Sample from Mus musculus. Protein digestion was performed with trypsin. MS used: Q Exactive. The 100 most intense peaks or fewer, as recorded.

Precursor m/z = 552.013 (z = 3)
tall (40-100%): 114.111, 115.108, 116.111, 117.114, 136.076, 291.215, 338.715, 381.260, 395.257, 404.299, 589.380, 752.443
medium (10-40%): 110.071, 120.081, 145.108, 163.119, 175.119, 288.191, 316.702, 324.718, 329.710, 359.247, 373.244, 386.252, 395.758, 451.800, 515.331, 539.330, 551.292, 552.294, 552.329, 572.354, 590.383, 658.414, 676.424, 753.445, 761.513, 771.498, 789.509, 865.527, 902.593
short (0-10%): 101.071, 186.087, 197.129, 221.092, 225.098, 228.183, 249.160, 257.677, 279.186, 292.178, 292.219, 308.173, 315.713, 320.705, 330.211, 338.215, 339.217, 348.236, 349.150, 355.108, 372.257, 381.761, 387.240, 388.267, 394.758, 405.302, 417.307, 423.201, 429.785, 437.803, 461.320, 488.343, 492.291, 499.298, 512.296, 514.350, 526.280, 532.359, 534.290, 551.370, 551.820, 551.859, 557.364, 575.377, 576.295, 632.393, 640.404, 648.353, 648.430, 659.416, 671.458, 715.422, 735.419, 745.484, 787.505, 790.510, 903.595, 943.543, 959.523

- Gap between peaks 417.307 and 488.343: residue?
  gap=71.036; residue=alanine (A); residue mass=71.037

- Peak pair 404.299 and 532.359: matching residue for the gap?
  The spacing comes out at 128.060. That corresponds to glutamine (Q), residue mass 128.059.

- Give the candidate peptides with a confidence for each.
  [iTRAQ4plex]-K[iTRAQ4plex]ASTLLYGQLK[iTRAQ4plex]
Chance of being right: 99%

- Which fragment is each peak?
  y1 (291.22) | y2 (404.30) | y3 (532.36) | y4 (589.38) | y5 (752.44) | y6 (865.53) | b1 (417.31) | b2 (488.34) | b3 (575.38) | b3 2+ (288.19) | b4 (676.42) | b4 2+ (338.72) | b5 (789.51) | b5 2+ (395.26) | b6 (902.59) | b6 2+ (451.80) | y3-H2O (514.35) | y3-NH3 (515.33) | y4-NH3 (572.35) | y5-NH3 (735.42) | b3-H2O (557.36) | b3-H2O 2+ (279.19) | b4-H2O (658.41) | b4-H2O 2+ (329.71) | b5-H2O (771.50) | b5-H2O 2+ (386.25) | a4 (648.43) | a5 (761.51) | internal GQ (186.09) | internal YG (221.09) | internal YGQ (349.15) | imm(Q) (101.07) | imm(Y) (136.08) | intact tag (145.11) | reporter ion (114.11) | reporter ion (115.11) | reporter ion (116.11) | reporter ion (117.11) | y1 M+1 (292.22) | b4-H2O 2+ M+1 (330.21) | b4 2+ M+1 (339.22) | b5 2+ M+1 (395.76) | y2 M+1 (405.30) | y4 M+1 (590.38) | b4-H2O M+1 (659.42) | y5 M+1 (753.45) | b5 M+1 (790.51) | b6 M+1 (903.60)

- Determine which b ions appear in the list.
  b1, b2, b3, b4, b5 and b6.